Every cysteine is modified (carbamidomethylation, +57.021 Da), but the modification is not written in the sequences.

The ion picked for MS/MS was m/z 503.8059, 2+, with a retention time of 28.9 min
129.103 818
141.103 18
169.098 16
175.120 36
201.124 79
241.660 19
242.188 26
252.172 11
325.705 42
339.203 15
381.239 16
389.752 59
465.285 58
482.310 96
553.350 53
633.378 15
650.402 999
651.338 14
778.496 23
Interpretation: DLKPAPPLR
Estimated confidence: 99%
Modified residues: none
Molecular formula: C46H79N13O12
Calculated mass: 1005.5971 Da
Error: +0.1 ppm
Cleavages seen: 5 of 8
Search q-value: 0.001
Neutral mass: 1005.597 Da
Residues the ladder does not order: D1-L2, P6-L8
Peak labels: {"y1+": 175.120, "y4+": 482.310, "y4++": 241.660, "y5+": 553.350, "y6+": 650.402, "y6++": 325.705, "y7+": 778.496, "y7++": 389.752, "y4-NH3+": 465.285, "y6-NH3+": 633.378, "y7-NH3++": 381.239, "b3-H2O+": 339.203, "a2+": 201.124, "int. PA-CO": 141.103, "int. PA": 169.098, "int. LK": 242.188}

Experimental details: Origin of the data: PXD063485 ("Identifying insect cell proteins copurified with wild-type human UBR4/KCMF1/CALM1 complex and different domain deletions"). The sample was prepared from Trichoplusia ni. Experimental condition: strain: High Five cells; material: purified recombinant human UBR4/KCMF1/CALM1 complex with copurified insect proteins; extract: HisTrap affinity and size-exclusion purification. Proteolysis: trypsin. Instrument: Orbitrap Exploris 480 (fragmentation by HCD).